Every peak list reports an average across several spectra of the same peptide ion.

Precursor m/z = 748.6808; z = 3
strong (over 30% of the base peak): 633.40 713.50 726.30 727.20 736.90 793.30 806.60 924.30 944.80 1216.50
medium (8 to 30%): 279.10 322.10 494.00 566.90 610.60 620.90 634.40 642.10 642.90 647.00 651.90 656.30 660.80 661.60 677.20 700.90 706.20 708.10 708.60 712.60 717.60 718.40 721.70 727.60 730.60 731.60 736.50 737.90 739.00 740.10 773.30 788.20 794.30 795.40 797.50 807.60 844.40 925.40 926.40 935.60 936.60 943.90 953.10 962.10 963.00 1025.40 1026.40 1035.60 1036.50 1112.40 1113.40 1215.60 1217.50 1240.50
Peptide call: M[+15.9949]KVPSTIAC[+57.0215]QSTMC[+57.0215]PDVFR
Chance of being right: 99%
Mods: oxidation on M1, carbamidomethylation on C9 and carbamidomethylation on C14; Share of listed intensity explained: 43%; From protein: Alanine--glyoxylate aminotransferase 2, mitochondrial (Agxt2, Q64565); Taxon: Rattus norvegicus
Peak identities:
- y2 +FR, 322.10
- y5 +PDV, 633.40
- y6 +C[+57.0215], 793.30
- y7 +M, 924.30
- y8 +T, 1025.40
- y9 +S, 1112.40
- y10 +Q, 1240.50
- y10^2+, 620.90
- y11^2+ +C[+57.0215], 700.90
- y12^2+ +A, 736.50
- y16^2+, 935.60
- b7, 773.30
- b8 +A, 844.40
- b10^2+ +C[+57.0215]Q, 566.90
- b12^2+ +ST, 660.80
- b13^2+ +M, 726.30
- b14^2+ +C[+57.0215], 806.60
- b17^2+ +PDV, 962.10
- b18^2+ +F, 1035.60
- b12-H2O^2+, 651.90
- y5 13C, 634.40
- y6 13C, 794.30
- y7 13C, 925.40
- y8 13C, 1026.40
- y9 13C, 1113.40

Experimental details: Sampled organism(s): Rattus norvegicus. Method used for fragmentation: CID. Fragment m/z values are accurate only to about 0.5.